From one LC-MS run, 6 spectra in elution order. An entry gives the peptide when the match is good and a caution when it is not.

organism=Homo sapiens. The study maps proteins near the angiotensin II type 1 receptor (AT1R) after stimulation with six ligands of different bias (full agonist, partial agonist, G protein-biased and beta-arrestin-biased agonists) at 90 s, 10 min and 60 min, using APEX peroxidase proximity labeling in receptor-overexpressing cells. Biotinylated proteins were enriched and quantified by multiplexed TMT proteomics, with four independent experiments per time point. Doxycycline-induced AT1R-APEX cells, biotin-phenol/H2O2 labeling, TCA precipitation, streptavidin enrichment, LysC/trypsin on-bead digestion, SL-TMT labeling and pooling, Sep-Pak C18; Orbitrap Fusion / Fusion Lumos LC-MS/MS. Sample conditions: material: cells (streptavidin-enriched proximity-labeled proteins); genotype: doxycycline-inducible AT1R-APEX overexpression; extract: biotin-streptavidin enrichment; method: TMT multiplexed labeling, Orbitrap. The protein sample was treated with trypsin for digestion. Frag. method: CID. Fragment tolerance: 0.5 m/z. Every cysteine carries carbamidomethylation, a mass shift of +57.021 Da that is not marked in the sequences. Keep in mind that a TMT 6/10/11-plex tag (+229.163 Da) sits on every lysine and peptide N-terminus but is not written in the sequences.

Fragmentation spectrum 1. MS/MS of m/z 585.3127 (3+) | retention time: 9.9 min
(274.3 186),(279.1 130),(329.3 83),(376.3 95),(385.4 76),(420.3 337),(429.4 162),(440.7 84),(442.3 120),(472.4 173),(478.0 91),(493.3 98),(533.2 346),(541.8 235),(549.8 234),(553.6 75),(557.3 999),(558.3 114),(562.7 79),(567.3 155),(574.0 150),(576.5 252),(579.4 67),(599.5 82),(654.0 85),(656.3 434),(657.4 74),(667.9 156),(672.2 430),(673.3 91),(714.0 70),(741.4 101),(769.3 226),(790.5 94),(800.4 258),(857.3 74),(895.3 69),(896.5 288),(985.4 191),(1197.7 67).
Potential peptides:
1. VLDDQGQLVHMNR - high, 99%
Modifications: only the fixed ones; Mass error: +1.1 ppm; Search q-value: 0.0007; Source protein: Acetyl-CoA carboxylase 1 (ACACA, Q13085); Organism: Homo sapiens; Residues whose order the peaks leave open: V9-H10, M11-N12
Labelled peaks:
(274.3 186) ?,(279.1 130) y4^2 or b3^2,(329.3 83) b1,(376.3 95) ?,(385.4 76) y6^2,(420.3 337) y3,(429.4 162) b6^2,(440.7 84) ?,(442.3 120) b2,(472.4 173) ?,(478.0 91) y8^2,(493.3 98) b7^2,(533.2 346) ?,(541.8 235) y9^2,(549.8 234) b8^2,(553.6 75) ?,(557.3 999) y4 or b3,(558.3 114) ?,(562.7 79) ?,(567.3 155) ?,(574.0 150) ?,(576.5 252) ?,(579.4 67) precursor-H2O^3,(599.5 82) y10^2 or b9^2,(654.0 85) ?,(656.3 434) y5,(657.4 74) y5 iso1,(667.9 156) b10^2,(672.2 430) b4,(673.3 91) b4 iso1,(714.0 70) ?,(741.4 101) ?,(769.3 226) y6,(790.5 94) b12^2,(800.4 258) b5,(857.3 74) b6,(895.3 69) ?,(896.5 288) ?,(985.4 191) b7,(1197.7 67) ?.

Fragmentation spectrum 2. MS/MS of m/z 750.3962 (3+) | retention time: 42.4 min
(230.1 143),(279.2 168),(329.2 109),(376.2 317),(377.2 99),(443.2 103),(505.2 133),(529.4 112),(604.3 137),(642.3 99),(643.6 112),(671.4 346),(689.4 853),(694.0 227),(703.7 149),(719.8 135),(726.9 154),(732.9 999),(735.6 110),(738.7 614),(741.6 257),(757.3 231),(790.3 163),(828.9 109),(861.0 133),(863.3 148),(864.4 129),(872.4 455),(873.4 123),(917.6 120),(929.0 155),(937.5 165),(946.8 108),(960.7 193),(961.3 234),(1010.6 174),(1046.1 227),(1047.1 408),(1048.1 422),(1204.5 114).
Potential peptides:
1. VSLLDDTVYECVVEK and a sodium ion in place of a proton (+21.982 Da), position not fixed by the fragments - fairly high, 90%
Source protein: Protein 4.1 (EPB41, P11171); Organism: Homo sapiens
Labelled peaks:
(230.1 143) ?,(279.2 168) ?,(329.2 109) b1,(376.2 317) y1,(377.2 99) y1 iso1,(443.2 103) ?,(505.2 133) y2,(529.4 112) b3,(604.3 137) y3,(642.3 99) b4,(643.6 112) ?,(671.4 346) ?,(689.4 853) y9^2,(694.0 227) b10^2,(703.7 149) ?,(719.8 135) ?,(726.9 154) ?,(732.9 999) ?,(735.6 110) ?,(738.7 614) ?,(741.6 257) ?,(757.3 231) b5,(790.3 163) ?,(828.9 109) ?,(861.0 133) y12^2,(863.3 148) y5,(864.4 129) ?,(872.4 455) b6,(873.4 123) b6 iso1,(917.6 120) y13^2,(929.0 155) ?,(937.5 165) b14^2,(946.8 108) ?,(960.7 193) ?,(961.3 234) y14^2,(1010.6 174) ?,(1046.1 227) ?,(1047.1 408) ?,(1048.1 422) ?,(1204.5 114) ?.

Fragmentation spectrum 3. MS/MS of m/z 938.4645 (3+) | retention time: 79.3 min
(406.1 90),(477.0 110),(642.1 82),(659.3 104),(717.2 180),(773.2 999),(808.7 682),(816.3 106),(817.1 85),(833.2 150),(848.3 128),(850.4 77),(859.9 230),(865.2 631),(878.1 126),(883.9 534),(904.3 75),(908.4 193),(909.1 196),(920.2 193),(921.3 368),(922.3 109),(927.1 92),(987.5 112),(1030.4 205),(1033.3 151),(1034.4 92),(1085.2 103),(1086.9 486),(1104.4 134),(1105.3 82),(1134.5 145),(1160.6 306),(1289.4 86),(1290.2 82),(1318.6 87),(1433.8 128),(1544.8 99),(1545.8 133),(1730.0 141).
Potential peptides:
1. LDNYDAPDIANIAISNELFEEAF - fairly high, 90%
Modifications: only the fixed ones; Mass error: +2.5 ppm; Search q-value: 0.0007; Source protein: Clathrin heavy chain 1 (CLTC, Q00610); Organism: Homo sapiens; Residues whose order the peaks leave open: L1-D5, P7-A10, N11-I12, N16-E17, F19-E21, A22-F23
Labelled peaks:
(406.1 90) ?,(477.0 110) ?,(642.1 82) y5,(659.3 104) b10^2,(717.2 180) ?,(773.2 999) b12^2,(808.7 682) b13^2,(816.3 106) ?,(817.1 85) ?,(833.2 150) ?,(848.3 128) ?,(850.4 77) b5,(859.9 230) ?,(865.2 631) b14^2,(878.1 126) ?,(883.9 534) ?,(904.3 75) b6-NH3,(908.4 193) b15^2,(909.1 196) ?,(920.2 193) ?,(921.3 368) b6,(922.3 109) b6 iso1,(927.1 92) ?,(987.5 112) ?,(1030.4 205) b17^2,(1033.3 151) ?,(1034.4 92) ?,(1085.2 103) y9,(1086.9 486) b18^2,(1104.4 134) ?,(1105.3 82) ?,(1134.5 145) ?,(1160.6 306) ?,(1289.4 86) b21^2,(1290.2 82) ?,(1318.6 87) ?,(1433.8 128) ?,(1544.8 99) b12,(1545.8 133) ?,(1730.0 141) ?.

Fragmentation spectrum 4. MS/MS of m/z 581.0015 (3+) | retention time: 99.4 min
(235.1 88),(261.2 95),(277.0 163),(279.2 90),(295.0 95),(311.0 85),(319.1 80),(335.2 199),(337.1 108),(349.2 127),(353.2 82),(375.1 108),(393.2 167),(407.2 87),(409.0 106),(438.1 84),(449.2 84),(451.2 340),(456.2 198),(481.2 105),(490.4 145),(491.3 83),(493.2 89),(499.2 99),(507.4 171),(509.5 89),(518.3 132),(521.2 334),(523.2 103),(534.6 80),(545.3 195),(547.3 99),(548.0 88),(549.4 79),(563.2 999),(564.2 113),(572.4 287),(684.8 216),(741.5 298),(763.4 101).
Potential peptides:
1. FVYQVLIQFLQN - low, 50%
2. other - low, 50%
Labelled peaks:
(235.1 88) ?,(261.2 95) y2,(277.0 163) ?,(279.2 90) ?,(295.0 95) ?,(311.0 85) ?,(319.1 80) ?,(335.2 199) ?,(337.1 108) ?,(349.2 127) a1,(353.2 82) ?,(375.1 108) ?,(393.2 167) ?,(407.2 87) ?,(409.0 106) ?,(438.1 84) ?,(449.2 84) ?,(451.2 340) ?,(456.2 198) ?,(481.2 105) ?,(490.4 145) b6^2,(491.3 83) ?,(493.2 89) ?,(499.2 99) ?,(507.4 171) ?,(509.5 89) ?,(518.3 132) ?,(521.2 334) y4,(523.2 103) ?,(534.6 80) ?,(545.3 195) ?,(547.3 99) ?,(548.0 88) ?,(549.4 79) ?,(563.2 999) ?,(564.2 113) ?,(572.4 287) ?,(684.8 216) ?,(741.5 298) ?,(763.4 101) ?.

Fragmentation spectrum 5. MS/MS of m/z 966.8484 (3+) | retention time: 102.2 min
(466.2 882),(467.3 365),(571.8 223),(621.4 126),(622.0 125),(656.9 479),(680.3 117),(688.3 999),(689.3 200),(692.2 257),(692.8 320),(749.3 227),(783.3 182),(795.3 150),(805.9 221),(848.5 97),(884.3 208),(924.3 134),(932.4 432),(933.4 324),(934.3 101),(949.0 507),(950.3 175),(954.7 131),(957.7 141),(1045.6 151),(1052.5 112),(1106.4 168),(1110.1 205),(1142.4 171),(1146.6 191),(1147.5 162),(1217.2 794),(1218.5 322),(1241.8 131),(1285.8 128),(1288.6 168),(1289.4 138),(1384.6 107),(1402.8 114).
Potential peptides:
1. ETLDPIDEVAALIAATIHDVDHPGR selected as M+1 - fairly high, 90%
Modifications: only the fixed ones; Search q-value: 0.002; Source protein: High affinity cAMP-specific and IBMX-insensitive 3',5'-cyclic phosphodiesterase 8A (PDE8A, O60658); Organism: Homo sapiens; Residues whose order the peaks leave open: E1-D4, P5-E8, A11-I13, V20-D21, H22-R25
Labelled peaks:
(466.2 882) y4,(467.3 365) y4 iso1,(571.8 223) b8^2,(621.4 126) b9^2,(622.0 125) ?,(656.9 479) b10^2,(680.3 117) y6,(688.3 999) b4,(689.3 200) b4 iso1,(692.2 257) ?,(692.8 320) ?,(749.3 227) ?,(783.3 182) ?,(795.3 150) y7,(805.9 221) b13^2,(848.5 97) ?,(884.3 208) ?,(924.3 134) ?,(932.4 432) y8,(933.4 324) y8 iso1,(934.3 101) ?,(949.0 507) ?,(950.3 175) ?,(954.7 131) ?,(957.7 141) ?,(1045.6 151) y9,(1052.5 112) b18^2,(1106.4 168) ?,(1110.1 205) b19^2,(1142.4 171) b8,(1146.6 191) y10,(1147.5 162) y10 iso1,(1217.2 794) ?,(1218.5 322) ?,(1241.8 131) b9,(1285.8 128) ?,(1288.6 168) y12,(1289.4 138) y12 iso1,(1384.6 107) y13-NH3,(1402.8 114) ?.

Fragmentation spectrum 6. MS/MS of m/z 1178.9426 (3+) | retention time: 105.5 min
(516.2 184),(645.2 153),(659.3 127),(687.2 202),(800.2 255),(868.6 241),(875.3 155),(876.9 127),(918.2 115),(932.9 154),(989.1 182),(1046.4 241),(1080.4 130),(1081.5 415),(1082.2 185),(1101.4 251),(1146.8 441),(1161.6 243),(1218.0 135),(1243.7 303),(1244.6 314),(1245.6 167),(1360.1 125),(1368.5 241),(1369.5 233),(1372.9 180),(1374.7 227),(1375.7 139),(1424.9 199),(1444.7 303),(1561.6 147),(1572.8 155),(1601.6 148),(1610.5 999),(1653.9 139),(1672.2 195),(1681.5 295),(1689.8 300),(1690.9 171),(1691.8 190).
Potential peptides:
1. SPSWISASVTEPLEQVEAEAALLTEEVLER with a sodium ion in place of a proton (+21.982 Da) (unlocalised) - low, 40%
2. other - low, 60%
Labelled peaks:
(516.2 184) y4,(645.2 153) y5,(659.3 127) a4,(687.2 202) b4,(800.2 255) b5,(868.6 241) b14^2,(875.3 155) y7,(876.9 127) ?,(918.2 115) ?,(932.9 154) b15^2,(989.1 182) ?,(1046.4 241) b17^2,(1080.4 130) ?,(1081.5 415) y19^2,(1082.2 185) ?,(1101.4 251) y9,(1146.8 441) b19^2,(1161.6 243) ?,(1218.0 135) b21^2,(1243.7 303) y11,(1244.6 314) ?,(1245.6 167) ?,(1360.1 125) ?,(1368.5 241) y25^2,(1369.5 233) ?,(1372.9 180) ?,(1374.7 227) b11,(1375.7 139) b11 iso1,(1424.9 199) y26^2,(1444.7 303) ?,(1561.6 147) y28^2,(1572.8 155) y14,(1601.6 148) ?,(1610.5 999) ?,(1653.9 139) ?,(1672.2 195) ?,(1681.5 295) ?,(1689.8 300) ?,(1690.9 171) ?,(1691.8 190) ?.